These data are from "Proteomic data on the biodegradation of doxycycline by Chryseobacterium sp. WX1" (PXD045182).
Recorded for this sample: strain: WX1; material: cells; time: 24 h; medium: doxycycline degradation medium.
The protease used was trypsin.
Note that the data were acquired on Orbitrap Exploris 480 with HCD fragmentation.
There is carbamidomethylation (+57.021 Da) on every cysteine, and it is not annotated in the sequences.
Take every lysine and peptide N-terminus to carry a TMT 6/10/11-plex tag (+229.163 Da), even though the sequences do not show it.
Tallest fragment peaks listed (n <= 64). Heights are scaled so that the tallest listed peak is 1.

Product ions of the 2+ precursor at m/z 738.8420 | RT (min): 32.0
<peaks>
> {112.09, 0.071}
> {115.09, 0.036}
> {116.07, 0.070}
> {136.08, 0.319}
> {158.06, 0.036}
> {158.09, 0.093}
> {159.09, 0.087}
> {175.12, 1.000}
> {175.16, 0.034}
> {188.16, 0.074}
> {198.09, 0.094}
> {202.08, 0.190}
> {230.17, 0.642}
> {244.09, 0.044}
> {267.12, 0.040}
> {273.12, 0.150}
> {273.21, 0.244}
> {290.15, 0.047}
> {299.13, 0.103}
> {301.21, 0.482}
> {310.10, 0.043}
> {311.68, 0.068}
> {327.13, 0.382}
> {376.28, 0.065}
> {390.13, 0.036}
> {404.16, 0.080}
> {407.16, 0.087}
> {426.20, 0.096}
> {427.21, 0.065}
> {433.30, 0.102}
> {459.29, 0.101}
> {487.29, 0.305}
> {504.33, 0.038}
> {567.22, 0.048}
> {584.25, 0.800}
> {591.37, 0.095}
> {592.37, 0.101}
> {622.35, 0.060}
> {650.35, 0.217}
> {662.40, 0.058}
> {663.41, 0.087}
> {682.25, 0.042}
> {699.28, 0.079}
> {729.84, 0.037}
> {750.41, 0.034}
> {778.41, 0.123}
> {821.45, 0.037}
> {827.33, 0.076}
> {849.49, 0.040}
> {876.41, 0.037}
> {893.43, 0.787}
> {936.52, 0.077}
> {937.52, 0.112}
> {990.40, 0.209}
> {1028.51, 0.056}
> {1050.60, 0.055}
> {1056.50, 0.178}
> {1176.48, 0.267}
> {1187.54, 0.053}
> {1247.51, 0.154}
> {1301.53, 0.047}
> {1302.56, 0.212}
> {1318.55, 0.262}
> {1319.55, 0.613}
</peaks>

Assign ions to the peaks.
y1+ +R at 175.12, y2+ +D at 290.15, y4+ +YM at 584.25, y5+ +D at 699.28, y6+ +Q at 827.33, y7+ +Y at 990.40, y8+ +W at 1176.48, b1+ +A at 301.21, b2+ +W at 487.29, b3+ +Y at 650.35, b4+ +Q at 778.41, b5+ +D at 893.43, b6+ +Y at 1056.50, b7+ +M at 1187.54, b8+ +D at 1302.56, y1-NH3+ at 158.09, y2-NH3+ at 273.12, y3-NH3+ at 404.16, y4-NH3+ at 567.22, y5-NH3+ at 682.25, b5-NH3+ at 876.41, a1+ at 273.21, a2+ at 459.29, a3+ at 622.35, a4+ at 750.41, a6+ at 1028.51, precursor-H2O++ at 729.84, internal QD at 244.09, internal YQD at 407.16, imm. R-NH3 at 112.09, imm. Y at 136.08, imm. W at 159.09, whole tag at 230.17

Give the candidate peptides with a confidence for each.
AWYQDYMDR
Match confidence: 0.99